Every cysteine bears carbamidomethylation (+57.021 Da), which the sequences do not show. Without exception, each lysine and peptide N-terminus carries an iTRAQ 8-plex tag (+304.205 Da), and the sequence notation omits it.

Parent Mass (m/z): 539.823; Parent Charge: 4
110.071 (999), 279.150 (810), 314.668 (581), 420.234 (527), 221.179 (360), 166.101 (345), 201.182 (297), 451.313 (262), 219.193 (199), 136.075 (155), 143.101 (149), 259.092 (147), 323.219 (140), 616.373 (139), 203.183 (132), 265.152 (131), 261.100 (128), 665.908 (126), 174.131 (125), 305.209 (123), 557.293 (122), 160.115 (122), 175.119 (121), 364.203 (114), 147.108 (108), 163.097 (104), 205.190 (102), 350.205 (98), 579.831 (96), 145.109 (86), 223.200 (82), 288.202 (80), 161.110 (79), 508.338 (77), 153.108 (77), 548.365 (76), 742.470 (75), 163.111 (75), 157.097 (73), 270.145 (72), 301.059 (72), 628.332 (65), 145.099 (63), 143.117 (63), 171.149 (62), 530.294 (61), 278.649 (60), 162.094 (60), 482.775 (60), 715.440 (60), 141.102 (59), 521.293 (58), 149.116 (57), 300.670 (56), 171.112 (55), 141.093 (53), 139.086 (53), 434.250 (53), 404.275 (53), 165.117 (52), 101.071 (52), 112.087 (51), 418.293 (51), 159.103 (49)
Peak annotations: 451.313 is y1; 548.365 is y2; 742.470 is y4; 616.373 is y8^2+; 665.908 is y9^2+; 715.440 is y10^2+; 420.234 is b1; 557.293 is b2; 279.150 is b2^2+; 628.332 is b3; 314.668 is b3^2+; 364.203 is b4^2+; 270.145 is b2-H2O^2+; 482.775 is b7-H2O^2+; 143.117 is AV-CO internal; 157.097 is VG internal; 171.112 is AV internal; 110.071 is immonium H; 136.075 is immonium Y; 305.209 is whole tag
Candidate sequences:
* DHAVVVGVYR(+14.02)PPPK (85%)
* anything else (15%)
Bonds covered: 9 of 13
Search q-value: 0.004
Order not fixed by the main ion series: G7-R10

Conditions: The proteins had been digested by trypsin. Which instrument? Q Exactive.